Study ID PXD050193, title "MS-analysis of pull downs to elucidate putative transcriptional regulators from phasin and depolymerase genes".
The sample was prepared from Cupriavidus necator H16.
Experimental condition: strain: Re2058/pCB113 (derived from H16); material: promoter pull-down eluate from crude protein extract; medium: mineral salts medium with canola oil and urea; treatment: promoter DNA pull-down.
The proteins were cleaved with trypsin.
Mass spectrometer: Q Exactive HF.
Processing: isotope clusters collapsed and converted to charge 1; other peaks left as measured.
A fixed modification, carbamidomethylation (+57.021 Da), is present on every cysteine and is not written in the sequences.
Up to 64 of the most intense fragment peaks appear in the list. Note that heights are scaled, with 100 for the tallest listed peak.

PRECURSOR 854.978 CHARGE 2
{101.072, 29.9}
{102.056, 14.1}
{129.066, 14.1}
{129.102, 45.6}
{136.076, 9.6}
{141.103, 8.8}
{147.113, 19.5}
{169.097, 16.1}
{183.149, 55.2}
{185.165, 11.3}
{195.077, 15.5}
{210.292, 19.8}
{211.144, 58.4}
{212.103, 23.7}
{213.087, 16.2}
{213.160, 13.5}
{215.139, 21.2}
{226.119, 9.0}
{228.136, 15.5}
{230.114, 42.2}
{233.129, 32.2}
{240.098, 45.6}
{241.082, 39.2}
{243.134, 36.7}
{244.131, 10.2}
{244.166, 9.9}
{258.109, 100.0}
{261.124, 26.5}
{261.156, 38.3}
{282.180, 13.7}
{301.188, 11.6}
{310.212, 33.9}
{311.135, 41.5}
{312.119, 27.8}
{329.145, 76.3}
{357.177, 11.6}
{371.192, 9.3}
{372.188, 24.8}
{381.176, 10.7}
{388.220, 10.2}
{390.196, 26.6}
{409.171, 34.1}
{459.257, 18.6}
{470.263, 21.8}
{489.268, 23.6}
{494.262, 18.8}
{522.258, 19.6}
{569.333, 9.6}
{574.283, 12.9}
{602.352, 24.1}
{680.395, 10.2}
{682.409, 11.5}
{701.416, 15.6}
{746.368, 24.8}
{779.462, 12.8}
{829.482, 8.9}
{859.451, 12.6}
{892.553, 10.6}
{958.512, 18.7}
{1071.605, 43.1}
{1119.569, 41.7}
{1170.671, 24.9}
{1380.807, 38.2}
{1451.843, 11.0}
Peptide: QEAPLVLEQVLVENK
Posterior probability: 0.99
Chemical formula: C76H129N19O25; Share of listed intensity explained: 76%; Cleavages seen: 12 of 14; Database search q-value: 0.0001; Neutral mass: 1707.941 Da
Labelled peaks:
ion	m/z
y(1)	147.113
y(2)	261.156
y(3)	390.196
y(4)	489.268
y(5)	602.352
y(6)	701.416
y(7)	829.482
y(8)	958.512
y(9)	1071.605
y(10)	1170.671
y(12)	1380.807
y(13)	1451.843
b(2)	258.109
b(3)	329.145
y(1)-H2O	129.102
y(2)-NH3	244.131
y(3)-H2O	372.188
b(2)-H2O	240.098
b(2)-NH3	241.082
b(3)-H2O	311.135
b(3)-NH3	312.119
b(4)-NH3	409.171
b(5)-NH3	522.258
a(1)	101.072
a(2)	230.114
AP-CO internal	141.103
AP internal	169.097
PL-CO internal	183.149
LV-CO internal	185.165
PL internal	211.144
LV internal	213.160
LE-CO internal	215.139
QV internal	228.136
LE internal	243.134
APL internal	282.180
PLV internal	310.212
EQV internal	357.177
LEQ internal	371.192
VLEQ internal	470.263
PLVLEQ internal	680.395
imm(E)	102.056